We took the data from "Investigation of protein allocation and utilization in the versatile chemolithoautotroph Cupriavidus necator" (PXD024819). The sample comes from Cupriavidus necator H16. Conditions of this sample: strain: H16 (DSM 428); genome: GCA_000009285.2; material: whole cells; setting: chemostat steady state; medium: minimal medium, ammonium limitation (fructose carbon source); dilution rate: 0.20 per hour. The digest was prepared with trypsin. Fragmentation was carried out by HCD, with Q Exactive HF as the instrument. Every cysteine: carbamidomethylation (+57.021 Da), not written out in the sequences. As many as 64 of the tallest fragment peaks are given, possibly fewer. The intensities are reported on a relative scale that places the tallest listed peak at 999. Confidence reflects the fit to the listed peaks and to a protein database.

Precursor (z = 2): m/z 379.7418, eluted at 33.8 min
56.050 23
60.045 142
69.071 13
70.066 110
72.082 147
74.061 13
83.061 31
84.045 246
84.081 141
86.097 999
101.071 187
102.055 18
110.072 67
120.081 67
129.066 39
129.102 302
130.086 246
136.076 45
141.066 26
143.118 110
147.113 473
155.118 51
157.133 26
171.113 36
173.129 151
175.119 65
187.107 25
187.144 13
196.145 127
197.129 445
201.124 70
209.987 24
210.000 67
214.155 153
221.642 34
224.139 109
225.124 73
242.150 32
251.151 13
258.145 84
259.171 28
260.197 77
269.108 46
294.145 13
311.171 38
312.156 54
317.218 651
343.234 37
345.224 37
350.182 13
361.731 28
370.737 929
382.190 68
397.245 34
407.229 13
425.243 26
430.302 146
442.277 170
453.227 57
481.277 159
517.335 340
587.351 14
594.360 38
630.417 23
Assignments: 147.113 y1+ +K | 260.197 y2+ +L | 317.218 y3+ +G | 430.302 y4+ +I | 517.335 y5+ +S | 259.171 y5++ | 630.417 y6+ +L | 242.150 b2+ +QL | 129.102 y1-H2O+ | 130.086 y1-NH3+ | 224.139 b2-H2O+ | 225.124 b2-NH3+ | 311.171 b3-H2O+ | 312.156 b3-NH3+ | 425.243 b4-NH3+ | 481.277 b5-H2O+ | 594.360 b6-H2O+ | 101.071 a1+ | 214.155 a2+ | 370.737 precursor-H2O++ | 143.118 int. IG-CO | 171.113 int. IG | 173.129 int. LS-CO | 201.124 int. LS | 258.145 int. SIG | 60.045 imm S | 84.045 imm Q-NH3 | 84.081 imm K-NH3 | 86.097 imm L/I
Putative peptide: QLSIGLK, near certain
PTMs: none
Chemical formula: C34H63N9O10
Calculated mass: 757.4698 Da
Mass error: -1.0 ppm
Intensity explained: 75%
Bond coverage: 6 of 6
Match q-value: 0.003
Protein: Small ribosomal subunit protein uS8 (rpsH, Q0K633)
Protein positions: 59-65
Protein's organism: Cupriavidus necator
Neutral mass: 757.469 Da